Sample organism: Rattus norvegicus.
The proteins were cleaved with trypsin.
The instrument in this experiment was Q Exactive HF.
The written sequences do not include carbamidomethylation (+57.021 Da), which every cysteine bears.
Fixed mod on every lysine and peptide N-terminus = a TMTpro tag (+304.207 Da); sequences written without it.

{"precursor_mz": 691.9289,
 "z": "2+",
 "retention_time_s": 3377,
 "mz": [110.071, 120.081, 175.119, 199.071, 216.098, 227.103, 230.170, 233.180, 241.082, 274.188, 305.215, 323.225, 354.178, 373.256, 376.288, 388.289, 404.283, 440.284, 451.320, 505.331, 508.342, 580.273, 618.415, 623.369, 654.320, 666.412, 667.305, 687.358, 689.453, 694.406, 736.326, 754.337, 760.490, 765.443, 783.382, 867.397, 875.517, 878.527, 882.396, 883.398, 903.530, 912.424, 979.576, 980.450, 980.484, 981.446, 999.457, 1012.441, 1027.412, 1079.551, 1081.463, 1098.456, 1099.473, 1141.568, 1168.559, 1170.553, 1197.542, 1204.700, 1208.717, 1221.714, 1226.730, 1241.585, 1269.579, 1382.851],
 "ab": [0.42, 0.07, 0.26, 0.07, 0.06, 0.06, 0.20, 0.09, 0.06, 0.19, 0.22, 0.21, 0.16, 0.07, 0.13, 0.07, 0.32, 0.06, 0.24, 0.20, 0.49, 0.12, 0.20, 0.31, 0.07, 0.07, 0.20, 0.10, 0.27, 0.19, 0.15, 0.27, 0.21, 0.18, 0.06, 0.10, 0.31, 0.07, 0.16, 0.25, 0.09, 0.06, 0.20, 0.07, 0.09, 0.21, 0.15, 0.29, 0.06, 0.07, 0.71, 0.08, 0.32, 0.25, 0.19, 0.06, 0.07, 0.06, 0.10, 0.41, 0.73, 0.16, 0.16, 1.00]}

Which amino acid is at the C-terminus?
The residue is lysine (K).

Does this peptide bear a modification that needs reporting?
Yes. Modification list: deamidation on N6.

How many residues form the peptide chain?
It contains 8 residues.

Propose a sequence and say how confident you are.
VTLAAN(deam)GK
Estimated confidence: high
Next best: -

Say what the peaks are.
1382.851: p
508.342: y2
404.283: b1
623.369: y3
875.517: b6
689.453: b4
451.320: y1
305.215: tag ion
760.490: b5
979.576: y7
618.415: b3
505.331: b2
694.406: y4
765.443: y5
376.288: a1
878.527: y6

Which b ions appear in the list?
b1, b2, b3, b4, b5 and b6.